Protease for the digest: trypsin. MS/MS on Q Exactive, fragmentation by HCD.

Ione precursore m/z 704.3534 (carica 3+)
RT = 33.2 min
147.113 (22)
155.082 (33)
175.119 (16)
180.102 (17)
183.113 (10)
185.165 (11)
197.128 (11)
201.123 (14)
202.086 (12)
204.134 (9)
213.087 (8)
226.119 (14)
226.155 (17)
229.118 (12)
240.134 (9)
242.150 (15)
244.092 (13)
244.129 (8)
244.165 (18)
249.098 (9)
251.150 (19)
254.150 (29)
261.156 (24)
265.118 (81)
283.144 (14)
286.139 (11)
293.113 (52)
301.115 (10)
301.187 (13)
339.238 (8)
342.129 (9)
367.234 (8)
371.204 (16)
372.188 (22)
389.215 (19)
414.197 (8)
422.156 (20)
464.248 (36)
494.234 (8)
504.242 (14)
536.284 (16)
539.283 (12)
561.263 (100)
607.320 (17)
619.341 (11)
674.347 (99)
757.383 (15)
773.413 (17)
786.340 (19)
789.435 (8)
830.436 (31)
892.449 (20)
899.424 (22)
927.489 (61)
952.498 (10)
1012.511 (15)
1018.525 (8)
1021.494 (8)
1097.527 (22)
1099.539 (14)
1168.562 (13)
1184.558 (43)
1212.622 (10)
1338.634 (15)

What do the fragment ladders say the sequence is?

Converting the precursor at m/z 704.3534 (3+) to neutral mass gives 2110.038 Da.

y series read C-terminus first; origin at water plus a proton (19.018):
y1 147.113: +128.095 = K
y2 261.156: +114.043 = N
y3 389.215: +128.059 = Q
y4 504.242: +115.027 = D
y5 561.263: +57.021 = G
y6 674.347: +113.084 = L/I
y7 773.413: +99.066 = V
y8 830.436: +57.023 = G
y9 927.489: +97.053 = P
y11 1099.539: +172.050 = a gap that may be D + G (this step gives no order)
y12 1212.622: +113.083 = L/I
What remains between the final y ion and the whole peptide (MH+)? 898.42 = an unassigned stretch

In the b series, reading runs from the N-terminus and begins at a proton (1.007):
b2 293.113: +292.106 = a gap that may be E + Y (this step gives no order)
b3 422.156: +129.043 = E
b ion 786.340: +364.184 = an unassigned stretch
b ion 899.424: +113.084 = L/I
b ion 1012.511: +113.087 = L/I
b ion 1184.558: +172.047 = a gap that may be D + G (this step gives no order)
b ion 1338.634: +154.076 = a gap that may be G + P (this step gives no order)

Together the steps give {292.106}E{364.184}LL{172.047}PGVLGDQNK, with each open stretch written as its mass. L is written for L/I.

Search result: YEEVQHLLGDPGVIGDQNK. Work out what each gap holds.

292.106 Da is YE, whose residues add up to 292.106.
364.184 Da is VQH, whose residues add up to 364.186.
172.047 Da is GD, whose residues add up to 172.048.
The peptide's calculated mass is 2110.033 Da.

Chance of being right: 99%
Fragment annotation: 147.11 (y1); 155.08 (internal PG); 201.12 (internal EV-CO); 213.09 (internal DP); 229.12 (internal EV); 244.09 (internal DQ); 244.13 (y2-NH3); 251.15 (internal HL); 254.15 (internal PGV); 261.16 (y2); 265.12 (a2); 286.14 (internal LGD); 293.11 (b2); 301.12 (internal GDQ); 367.23 (internal PGVI); 371.20 (y3-H2O); 372.19 (y3-NH3); 389.22 (y3); 414.20 (internal IGDQ); 422.16 (b3); 464.25 (y9++); 494.23 (internal EVQH); 504.24 (y4); 539.28 (internal PGVIGD); 561.26 (y5); 674.35 (y6); 773.41 (y7); 786.34 (b6); 830.44 (y8); 899.42 (b7); 927.49 (y9); 1012.51 (b8); 1099.54 (y11); 1184.56 (b10); 1212.62 (y12); 1338.63 (b12)